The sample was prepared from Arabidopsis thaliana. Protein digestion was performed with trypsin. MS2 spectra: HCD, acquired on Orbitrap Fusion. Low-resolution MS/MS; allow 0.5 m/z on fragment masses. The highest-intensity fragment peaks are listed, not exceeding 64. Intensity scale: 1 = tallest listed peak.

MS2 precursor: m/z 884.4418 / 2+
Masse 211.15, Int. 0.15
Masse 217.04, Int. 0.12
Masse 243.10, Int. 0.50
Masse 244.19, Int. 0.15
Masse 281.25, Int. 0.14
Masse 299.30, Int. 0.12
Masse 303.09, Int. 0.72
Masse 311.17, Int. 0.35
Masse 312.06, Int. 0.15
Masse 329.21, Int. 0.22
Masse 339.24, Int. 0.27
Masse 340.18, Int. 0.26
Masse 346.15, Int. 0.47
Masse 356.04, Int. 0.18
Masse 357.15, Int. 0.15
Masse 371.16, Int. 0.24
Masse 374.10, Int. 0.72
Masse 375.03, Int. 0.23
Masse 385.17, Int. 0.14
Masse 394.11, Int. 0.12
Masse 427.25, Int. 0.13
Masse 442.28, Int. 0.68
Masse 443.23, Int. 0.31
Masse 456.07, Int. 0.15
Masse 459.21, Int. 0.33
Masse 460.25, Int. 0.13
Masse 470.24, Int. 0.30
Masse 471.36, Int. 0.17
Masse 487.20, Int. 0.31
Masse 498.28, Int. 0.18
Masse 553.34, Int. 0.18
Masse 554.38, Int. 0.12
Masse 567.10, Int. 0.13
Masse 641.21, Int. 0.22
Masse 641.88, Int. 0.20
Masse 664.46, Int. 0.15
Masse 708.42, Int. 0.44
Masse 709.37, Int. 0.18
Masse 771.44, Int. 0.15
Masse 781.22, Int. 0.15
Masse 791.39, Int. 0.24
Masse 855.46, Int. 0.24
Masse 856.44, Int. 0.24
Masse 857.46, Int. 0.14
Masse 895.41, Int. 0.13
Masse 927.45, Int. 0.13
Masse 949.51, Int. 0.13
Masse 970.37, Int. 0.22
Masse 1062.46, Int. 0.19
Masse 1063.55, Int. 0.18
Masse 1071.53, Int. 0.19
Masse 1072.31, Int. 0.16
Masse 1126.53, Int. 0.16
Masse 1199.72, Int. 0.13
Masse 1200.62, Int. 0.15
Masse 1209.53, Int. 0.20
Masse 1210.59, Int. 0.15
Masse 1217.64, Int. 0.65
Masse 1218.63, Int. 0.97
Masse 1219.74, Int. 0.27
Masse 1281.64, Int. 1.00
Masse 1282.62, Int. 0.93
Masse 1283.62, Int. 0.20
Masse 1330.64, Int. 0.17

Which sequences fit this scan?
{"MGNALPLTDM[Oxidation]PLGTAIH": "99%"}

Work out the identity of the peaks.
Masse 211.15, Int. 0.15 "unassigned"
Masse 217.04, Int. 0.12 "unassigned"
Masse 243.10, Int. 0.50 "unassigned"
Masse 244.19, Int. 0.15 "unassigned"
Masse 281.25, Int. 0.14 "unassigned"
Masse 299.30, Int. 0.12 "unassigned"
Masse 303.09, Int. 0.72 "b3"
Masse 311.17, Int. 0.35 "unassigned"
Masse 312.06, Int. 0.15 "unassigned"
Masse 329.21, Int. 0.22 "unassigned"
Masse 339.24, Int. 0.27 "unassigned"
Masse 340.18, Int. 0.26 "y3"
Masse 346.15, Int. 0.47 "a4"
Masse 356.04, Int. 0.18 "b4-H2O"
Masse 357.15, Int. 0.15 "unassigned"
Masse 371.16, Int. 0.24 "unassigned"
Masse 374.10, Int. 0.72 "b4"
Masse 375.03, Int. 0.23 "b4 iso1"
Masse 385.17, Int. 0.14 "unassigned"
Masse 394.11, Int. 0.12 "unassigned"
Masse 427.25, Int. 0.13 "unassigned"
Masse 442.28, Int. 0.68 "unassigned"
Masse 443.23, Int. 0.31 "unassigned"
Masse 456.07, Int. 0.15 "unassigned"
Masse 459.21, Int. 0.33 "a5"
Masse 460.25, Int. 0.13 "unassigned"
Masse 470.24, Int. 0.30 "b5-NH3"
Masse 471.36, Int. 0.17 "unassigned"
Masse 487.20, Int. 0.31 "b5"
Masse 498.28, Int. 0.18 "y5"
Masse 553.34, Int. 0.18 "unassigned"
Masse 554.38, Int. 0.12 "unassigned"
Masse 567.10, Int. 0.13 "unassigned"
Masse 641.21, Int. 0.22 "y12^2+"
Masse 641.88, Int. 0.20 "unassigned"
Masse 664.46, Int. 0.15 "unassigned"
Masse 708.42, Int. 0.44 "y7"
Masse 709.37, Int. 0.18 "y7 iso1"
Masse 771.44, Int. 0.15 "unassigned"
Masse 781.22, Int. 0.15 "unassigned"
Masse 791.39, Int. 0.24 "unassigned"
Masse 855.46, Int. 0.24 "y8"
Masse 856.44, Int. 0.24 "unassigned"
Masse 857.46, Int. 0.14 "unassigned"
Masse 895.41, Int. 0.13 "b9-H2O"
Masse 927.45, Int. 0.13 "unassigned"
Masse 949.51, Int. 0.13 "unassigned"
Masse 970.37, Int. 0.22 "y9"
Masse 1062.46, Int. 0.19 "unassigned"
Masse 1063.55, Int. 0.18 "unassigned"
Masse 1071.53, Int. 0.19 "y10"
Masse 1072.31, Int. 0.16 "unassigned"
Masse 1126.53, Int. 0.16 "unassigned"
Masse 1199.72, Int. 0.13 "unassigned"
Masse 1200.62, Int. 0.15 "unassigned"
Masse 1209.53, Int. 0.20 "unassigned"
Masse 1210.59, Int. 0.15 "unassigned"
Masse 1217.64, Int. 0.65 "unassigned"
Masse 1218.63, Int. 0.97 "unassigned"
Masse 1219.74, Int. 0.27 "unassigned"
Masse 1281.64, Int. 1.00 "y12"
Masse 1282.62, Int. 0.93 "y12 iso1"
Masse 1283.62, Int. 0.20 "unassigned"
Masse 1330.64, Int. 0.17 "unassigned"

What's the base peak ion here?
The ion y12 accounts for m/z 1281.64: the last 12 residues (PLTDMPLGTAIH), charge 1+.

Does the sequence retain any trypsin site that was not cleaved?
Missed cleavages: none.